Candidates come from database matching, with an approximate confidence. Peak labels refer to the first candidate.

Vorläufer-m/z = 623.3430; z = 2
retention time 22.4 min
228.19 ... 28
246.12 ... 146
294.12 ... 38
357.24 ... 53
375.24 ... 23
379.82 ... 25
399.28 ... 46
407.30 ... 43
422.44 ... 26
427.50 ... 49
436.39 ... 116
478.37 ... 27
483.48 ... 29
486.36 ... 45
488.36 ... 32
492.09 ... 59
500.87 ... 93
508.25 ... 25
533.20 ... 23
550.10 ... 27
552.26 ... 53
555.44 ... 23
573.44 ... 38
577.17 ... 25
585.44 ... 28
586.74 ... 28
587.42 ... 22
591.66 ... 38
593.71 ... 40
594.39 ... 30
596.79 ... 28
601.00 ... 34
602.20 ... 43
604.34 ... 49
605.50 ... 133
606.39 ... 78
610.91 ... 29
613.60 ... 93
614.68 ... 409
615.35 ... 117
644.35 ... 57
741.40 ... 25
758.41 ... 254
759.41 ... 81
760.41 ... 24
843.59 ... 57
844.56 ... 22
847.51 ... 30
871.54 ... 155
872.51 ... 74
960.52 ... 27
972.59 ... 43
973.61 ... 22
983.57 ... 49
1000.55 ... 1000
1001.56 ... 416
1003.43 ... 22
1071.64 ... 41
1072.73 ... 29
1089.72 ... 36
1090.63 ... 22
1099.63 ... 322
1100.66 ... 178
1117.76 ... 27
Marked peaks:
  246.12 y_2
  375.24 y_3
  488.36 y_4
  847.51 y_8
  960.52 y_9
  1089.72 y_10
  399.28 b_3
  486.36 b_4
  573.44 b_5
  644.35 b_6
  758.41 b_7
  871.54 b_8
  436.39 b_8 2+
  1000.55 b_9
  500.87 b_9 2+
  1099.63 b_10
  228.19 y_2-H2O
  357.24 y_3-H2O
  585.44 y_5-NH3
  741.40 b_7-NH3
  983.57 b_9-NH3
  972.59 a_9
  614.68 precursor-H2O 2+
  759.41 b_7 isotope
  872.51 b_8 isotope
  1001.56 b_9 isotope
  1090.63 y_10 isotope
  1100.66 b_10 isotope
Leading candidate: REISSANLEVK (0.99)
Mods: none
Precursor error: -0.8 ppm
Matched intensity: 72%
Bond coverage: 10 of 10
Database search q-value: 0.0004
Stretches of unproven order: none

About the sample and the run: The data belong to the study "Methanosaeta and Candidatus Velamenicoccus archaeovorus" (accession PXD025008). Sample details: run type: fraction series; organism: Methanosaeta and Candidatus Velamenicoccus archaeovorus (enrichment culture); material: cells; medium: methanogenic medium with limonene as carbon source; fraction: gel slice 10. Enzymatic digestion was performed using trypsin. Instrument: LTQ Orbitrap Velos, CID. Fragment masses are of low resolution, good to about 0.5 m/z.